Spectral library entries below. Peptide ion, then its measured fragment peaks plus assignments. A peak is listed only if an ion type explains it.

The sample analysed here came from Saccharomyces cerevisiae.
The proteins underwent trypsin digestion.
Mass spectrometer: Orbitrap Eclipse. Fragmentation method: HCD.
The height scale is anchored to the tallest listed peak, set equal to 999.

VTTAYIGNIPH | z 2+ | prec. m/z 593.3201
110.071 [83] immonium H
136.076 [230] immonium Y
156.077 [135] y1
173.129 [203] a2
183.113 [138] b2-H2O
201.124 [213] b2
235.120 [240] y2-H2O
253.130 [999] y2
284.162 [201] b3-H2O
285.158 [82] int(IGN)
336.156 [105] int(TAY)
355.199 [151] b4-H2O
366.215 [64] y3
437.205 [73] int(TTAY)
537.279 [403] y5
650.363 [277] y6
813.426 [257] y7
884.462 [105] y8
985.504 [137] y9
Certainty: almost certain